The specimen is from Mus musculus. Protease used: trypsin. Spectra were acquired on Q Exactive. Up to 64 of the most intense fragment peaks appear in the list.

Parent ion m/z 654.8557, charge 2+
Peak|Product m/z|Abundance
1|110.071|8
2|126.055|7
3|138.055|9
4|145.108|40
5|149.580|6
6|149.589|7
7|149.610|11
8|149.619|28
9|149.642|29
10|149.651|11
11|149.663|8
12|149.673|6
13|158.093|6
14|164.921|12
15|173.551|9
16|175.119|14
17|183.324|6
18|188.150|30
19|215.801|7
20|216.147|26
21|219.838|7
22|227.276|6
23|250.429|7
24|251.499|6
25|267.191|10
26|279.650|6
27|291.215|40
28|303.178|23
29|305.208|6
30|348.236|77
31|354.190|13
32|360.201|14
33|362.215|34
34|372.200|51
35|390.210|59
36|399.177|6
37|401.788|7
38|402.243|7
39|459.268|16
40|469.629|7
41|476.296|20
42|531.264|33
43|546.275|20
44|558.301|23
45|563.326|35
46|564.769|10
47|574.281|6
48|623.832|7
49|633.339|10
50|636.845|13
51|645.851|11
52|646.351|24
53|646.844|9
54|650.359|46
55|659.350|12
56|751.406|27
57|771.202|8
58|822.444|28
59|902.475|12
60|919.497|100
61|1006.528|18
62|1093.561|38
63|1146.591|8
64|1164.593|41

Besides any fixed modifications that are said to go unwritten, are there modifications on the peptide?
Yes, list an iTRAQ 4-plex tag on the N-terminus and an iTRAQ 4-plex tag on K11.

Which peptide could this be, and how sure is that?
(+144.10)-ASSPATSSQGK(+144.10) (prob. 99%)

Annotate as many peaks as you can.
cleaved tag 145.108
a1 188.150
b1 216.147
y1 291.215
b2 303.178
y2 348.236
a3 362.215
b3-H2O 372.200
b3 390.210
y3-NH3 459.268
y3 476.296
b5 558.301
y4 563.326
y5-NH3 633.339
precursor-H2O++ 645.851
y5 650.359
b6 659.350
y6 751.406
y7 822.444
y8-NH3 902.475
y8 919.497
y9 1006.528
y10 1093.561

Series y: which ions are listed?
y1, y2, y3, y4, y5, y6, y7, y8, y9 and y10.